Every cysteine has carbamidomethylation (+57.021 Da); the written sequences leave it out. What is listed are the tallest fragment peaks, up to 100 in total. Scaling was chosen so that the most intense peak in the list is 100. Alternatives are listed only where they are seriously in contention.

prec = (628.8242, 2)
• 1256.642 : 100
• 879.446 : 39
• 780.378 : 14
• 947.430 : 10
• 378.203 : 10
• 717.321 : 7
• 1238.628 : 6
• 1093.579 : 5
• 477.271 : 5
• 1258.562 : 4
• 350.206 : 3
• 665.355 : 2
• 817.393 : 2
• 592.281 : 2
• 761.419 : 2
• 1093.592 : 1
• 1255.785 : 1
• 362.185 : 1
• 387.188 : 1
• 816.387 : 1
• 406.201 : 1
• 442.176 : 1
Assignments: 665.355 y5, 780.378 y6 +D, 879.446 y7 +V, 1093.579 y8 +K[+86.0368], 378.203 b2 +YK[+86.0368], 477.271 b3 +V, 387.188 y3-H2O, 350.206 a2, 1256.642 precursor
Peptide matches:
1. YK[+86.0368]VDFIEEK - 90%
PTMs: hydroxyisobutyrylation on K2 | Molecular formula: C59H89N11O19 | Mass error: +0.2 ppm | Backbone bonds with an ion: 4 of 8 | Organism: Mus musculus

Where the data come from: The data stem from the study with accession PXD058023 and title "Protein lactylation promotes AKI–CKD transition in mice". This one is from Mus musculus. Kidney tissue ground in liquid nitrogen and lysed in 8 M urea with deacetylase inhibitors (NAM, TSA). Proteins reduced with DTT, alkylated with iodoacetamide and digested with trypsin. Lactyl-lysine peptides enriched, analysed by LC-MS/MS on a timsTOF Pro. Sample conditions: material: kidney. The digesting enzyme was trypsin. Data acquired on timsTOF Pro. Processing: isotope clusters collapsed and converted to charge 1; other peaks left as measured.